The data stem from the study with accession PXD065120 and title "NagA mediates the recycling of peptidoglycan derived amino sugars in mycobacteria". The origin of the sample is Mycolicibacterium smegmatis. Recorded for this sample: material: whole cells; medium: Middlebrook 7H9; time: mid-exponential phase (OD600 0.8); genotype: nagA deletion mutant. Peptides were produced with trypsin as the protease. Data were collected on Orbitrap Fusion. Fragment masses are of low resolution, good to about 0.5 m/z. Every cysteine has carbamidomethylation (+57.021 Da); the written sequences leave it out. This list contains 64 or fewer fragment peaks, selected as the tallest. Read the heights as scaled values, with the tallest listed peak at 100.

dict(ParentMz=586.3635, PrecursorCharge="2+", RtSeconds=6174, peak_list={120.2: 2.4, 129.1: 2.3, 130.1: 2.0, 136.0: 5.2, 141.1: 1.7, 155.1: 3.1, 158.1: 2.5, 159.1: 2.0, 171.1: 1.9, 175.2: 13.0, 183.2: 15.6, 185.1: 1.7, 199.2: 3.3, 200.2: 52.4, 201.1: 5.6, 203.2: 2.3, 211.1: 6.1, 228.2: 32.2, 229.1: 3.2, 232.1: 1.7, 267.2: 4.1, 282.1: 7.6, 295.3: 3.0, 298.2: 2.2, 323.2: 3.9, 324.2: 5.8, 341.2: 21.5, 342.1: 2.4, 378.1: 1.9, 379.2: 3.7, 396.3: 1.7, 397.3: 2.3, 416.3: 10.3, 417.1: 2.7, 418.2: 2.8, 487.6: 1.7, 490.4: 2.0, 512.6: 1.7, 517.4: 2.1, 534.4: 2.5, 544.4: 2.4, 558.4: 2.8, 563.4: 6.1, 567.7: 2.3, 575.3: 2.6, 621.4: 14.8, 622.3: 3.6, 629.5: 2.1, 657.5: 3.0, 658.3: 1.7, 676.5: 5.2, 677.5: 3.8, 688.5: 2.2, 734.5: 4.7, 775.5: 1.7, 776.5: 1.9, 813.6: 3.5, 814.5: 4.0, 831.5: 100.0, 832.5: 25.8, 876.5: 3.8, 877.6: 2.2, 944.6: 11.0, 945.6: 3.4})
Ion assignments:
- 175.2: y1
- 621.4: y5
- 734.5: y6
- 831.5: y7
- 416.3: y7²⁺
- 944.6: y8
- 228.2: b2
- 341.2: b3
- 158.1: y1-NH3
- 418.2: y3-NH3
- 517.4: y4-NH3
- 813.6: y7-H2O
- 814.5: y7-NH3
- 211.1: b2-NH3
- 323.2: b3-H2O
- 324.2: b3-NH3
- 200.2: a2
- 120.2: immonium F
- 622.3: y5 13C
- 832.5: y7 13C
- 945.6: y8 13C
Potential peptides:
1. NLIPISVFLR (prob. 0.99)
Modified residues: none
Calculated mass: 1170.7125 Da
Error: -0.0 ppm
Matched intensity: 71%
Backbone bonds with an ion: 5 of 9
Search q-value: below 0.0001